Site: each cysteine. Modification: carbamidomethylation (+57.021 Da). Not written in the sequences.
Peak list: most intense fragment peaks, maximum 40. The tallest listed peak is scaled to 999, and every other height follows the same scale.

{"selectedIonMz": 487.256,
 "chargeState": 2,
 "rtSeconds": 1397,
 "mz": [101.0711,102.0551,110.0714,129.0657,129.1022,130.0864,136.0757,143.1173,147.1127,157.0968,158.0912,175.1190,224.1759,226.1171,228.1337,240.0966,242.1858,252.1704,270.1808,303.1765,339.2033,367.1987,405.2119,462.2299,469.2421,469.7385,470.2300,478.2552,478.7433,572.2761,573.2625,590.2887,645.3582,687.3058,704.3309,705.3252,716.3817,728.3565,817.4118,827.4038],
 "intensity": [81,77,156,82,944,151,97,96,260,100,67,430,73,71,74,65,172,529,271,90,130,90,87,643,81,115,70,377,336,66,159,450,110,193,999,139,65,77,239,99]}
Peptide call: (+27.99)-KLNQGTER
Reliability: probable, 85%
Competing matches: K(+27.99)LNQGTER - unlikely, 5%
These differ only in where the modification sits.
Molecular formula: C39H68N14O15; Bonds covered: 6 of 7; Source protein: NADPH--cytochrome P450 reductase (Por, P37040); Organism: Mus musculus
Assignments (best match): {"y1 +R": 175.12, "y3 +TE": 405.21, "y4 +G": 462.23, "y5 +Q": 590.29, "y6 +N": 704.33, "y7 +L": 817.41, "b1 +(+27.99)-K": 157.10, "b2 +L": 270.18, "y1-NH3": 158.09, "y5-H2O": 572.28, "y5-NH3": 573.26, "y6-NH3": 687.31, "b2-H2O": 252.17, "b3-NH3": 367.20, "a1": 129.10, "a2": 242.19, "precursor-H2O++": 478.26, "precursor-NH3++": 478.74, "int. LN": 228.13, "Q immonium": 101.07, "E immonium": 102.06}

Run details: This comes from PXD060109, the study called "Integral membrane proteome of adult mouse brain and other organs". The sample is from Mus musculus. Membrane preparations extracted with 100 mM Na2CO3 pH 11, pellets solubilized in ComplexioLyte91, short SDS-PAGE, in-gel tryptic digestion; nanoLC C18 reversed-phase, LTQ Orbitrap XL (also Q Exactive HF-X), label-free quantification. Sample conditions: genotype: wild type; material: lung; extract: integral membrane fraction (carbonate-extracted); time: adult. The digestion used trypsin.